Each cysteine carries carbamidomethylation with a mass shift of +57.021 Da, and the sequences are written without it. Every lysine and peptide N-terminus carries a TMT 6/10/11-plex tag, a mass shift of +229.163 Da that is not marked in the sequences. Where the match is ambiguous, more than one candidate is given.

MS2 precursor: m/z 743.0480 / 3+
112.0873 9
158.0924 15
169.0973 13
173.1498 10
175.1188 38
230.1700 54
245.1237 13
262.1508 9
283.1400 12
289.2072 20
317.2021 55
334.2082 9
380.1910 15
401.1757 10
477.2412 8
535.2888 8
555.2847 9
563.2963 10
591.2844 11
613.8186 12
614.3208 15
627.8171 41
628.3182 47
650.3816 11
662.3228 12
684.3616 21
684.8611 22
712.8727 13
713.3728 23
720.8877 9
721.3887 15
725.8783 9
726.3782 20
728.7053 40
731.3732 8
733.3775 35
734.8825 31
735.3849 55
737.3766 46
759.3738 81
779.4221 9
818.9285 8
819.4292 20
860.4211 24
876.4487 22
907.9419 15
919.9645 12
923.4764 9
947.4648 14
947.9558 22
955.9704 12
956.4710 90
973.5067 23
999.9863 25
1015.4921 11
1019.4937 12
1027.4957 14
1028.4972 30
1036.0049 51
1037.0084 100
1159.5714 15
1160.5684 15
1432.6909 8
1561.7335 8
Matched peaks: 175.1188 is y1 +R, 262.1508 is y2 +S, 477.2412 is y4 +SQ, 591.2844 is y5 +N, 662.3228 is y6 +A, 759.3738 is y7 +P, 380.1910 is y7++, 860.4211 is y8 +T, 973.5067 is y9 +L, 1159.5714 is y11 +GE, 955.9704 is y18++, 317.2021 is b1 +S, 334.2082 is b4++ +PPR, 563.2963 is b9++, 627.8171 is b10++ +E, 684.3616 is b11++ +L, 734.8825 is b12++ +T, 818.9285 is b14++ +PA, 158.0924 is y1-NH3, 245.1237 is y2-NH3, 956.4710 is y9-NH3, 947.4648 is y18-NH3++, 650.3816 is b4-NH3, 779.4221 is b5-NH3, 923.4764 is b7-NH3, 725.8783 is b12-H2O++, 289.2072 is a1, 737.3766 is p-NH3+++, 169.0973 is internal PA, 283.1400 is internal PAN, 401.1757 is internal ANSQ, 112.0873 is R-NH3 immonium, 230.1700 is whole tag, 628.3182 is b10++ 13C, 684.8611 is b11++ 13C, 735.3849 is b12++ 13C, 1160.5684 is y11 13C
Match: SPPREGSQGELTPANSQSR
Probability: 99%
Theoretical neutral mass: 2226.1192 Da
Protein match: COP9 signalosome complex subunit 1 (Gps1, P97834)
Location: 448-466
Taxon: Rattus norvegicus
Stretches of unproven order: P2-R4, E5-Q8, S16-Q17

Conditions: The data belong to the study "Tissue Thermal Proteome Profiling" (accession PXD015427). This sample is of Rattus norvegicus origin. The protease used was trypsin. Tandem mass spectra were obtained on Q Exactive by means of HCD fragmentation.